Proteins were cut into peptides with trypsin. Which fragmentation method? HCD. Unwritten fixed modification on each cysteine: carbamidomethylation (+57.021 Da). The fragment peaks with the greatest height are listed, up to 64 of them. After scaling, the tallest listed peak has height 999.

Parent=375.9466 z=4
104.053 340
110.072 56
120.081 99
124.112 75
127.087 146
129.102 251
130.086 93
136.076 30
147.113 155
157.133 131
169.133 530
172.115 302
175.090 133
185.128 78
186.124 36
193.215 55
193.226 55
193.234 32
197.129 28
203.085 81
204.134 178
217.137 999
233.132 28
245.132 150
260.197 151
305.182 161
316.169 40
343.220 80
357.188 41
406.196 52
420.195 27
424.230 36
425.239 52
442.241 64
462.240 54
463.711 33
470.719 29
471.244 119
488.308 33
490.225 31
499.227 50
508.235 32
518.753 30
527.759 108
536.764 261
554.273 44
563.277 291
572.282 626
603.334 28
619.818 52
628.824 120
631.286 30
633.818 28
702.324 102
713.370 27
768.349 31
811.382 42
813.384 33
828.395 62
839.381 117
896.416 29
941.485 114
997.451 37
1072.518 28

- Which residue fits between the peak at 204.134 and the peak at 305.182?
  The spacing of 101.048 matches threonine (T), whose residue mass is 101.048.

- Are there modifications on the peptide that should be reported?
  No, there is none to report.

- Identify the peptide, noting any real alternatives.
  1. IMIAMLDRDHTGK, 0.99

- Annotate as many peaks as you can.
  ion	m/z
imm(M)	104.053
imm(H)	110.072
y1-H2O	129.102
y1-NH3	130.086
y1	147.113
int(IA-CO)	157.133
int(AM-CO)	175.090
int(IA)	185.128
y2-H2O	186.124
int(AM)	203.085
y2	204.134
a2	217.137
b2	245.132
y3	305.182
int(MIA)	316.169
y6^2	357.188
y4-H2O	424.230
y4	442.241
y8-H2O^2	462.240
y8^2	471.244
y9-H2O^2	527.759
y9^2	536.764
y10-H2O^2	563.277
y10^2	572.282
y11-H2O^2	619.818
y11^2	628.824
y6	713.370
y7	828.395
y8	941.485
y9	1072.518

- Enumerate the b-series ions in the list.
  b2.